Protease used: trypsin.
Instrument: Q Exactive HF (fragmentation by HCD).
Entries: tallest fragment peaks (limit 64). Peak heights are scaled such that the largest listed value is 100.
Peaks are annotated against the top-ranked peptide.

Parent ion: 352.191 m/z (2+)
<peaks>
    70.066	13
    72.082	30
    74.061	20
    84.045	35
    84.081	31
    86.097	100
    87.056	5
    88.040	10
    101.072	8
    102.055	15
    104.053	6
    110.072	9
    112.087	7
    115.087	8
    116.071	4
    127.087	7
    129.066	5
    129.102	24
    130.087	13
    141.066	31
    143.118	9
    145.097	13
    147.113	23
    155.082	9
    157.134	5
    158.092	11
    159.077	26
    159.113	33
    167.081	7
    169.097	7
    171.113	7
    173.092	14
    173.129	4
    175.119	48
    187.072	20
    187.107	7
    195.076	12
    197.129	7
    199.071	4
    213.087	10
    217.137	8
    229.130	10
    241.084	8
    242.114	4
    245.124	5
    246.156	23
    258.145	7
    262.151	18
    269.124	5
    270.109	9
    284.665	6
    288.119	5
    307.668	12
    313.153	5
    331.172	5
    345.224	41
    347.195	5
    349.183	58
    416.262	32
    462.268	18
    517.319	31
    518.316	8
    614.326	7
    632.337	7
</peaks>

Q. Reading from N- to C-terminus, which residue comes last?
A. Arginine (R)

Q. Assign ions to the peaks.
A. 175.119: y1 +R, 246.156: y2 +A, 345.224: y3 +V, 416.262: y4 +A, 632.337: y6 +DT, 187.072: b2 +AD, 288.119: b3 +T, 158.092: y1-17, 229.130: y2-17, 614.326: y6-18, 307.668: y6-18^2, 270.109: b3-18, 159.077: a2, 72.082: imm V, 74.061: imm T, 88.040: imm D, 112.087: imm R-17

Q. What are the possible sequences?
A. ADTAVAR (confident)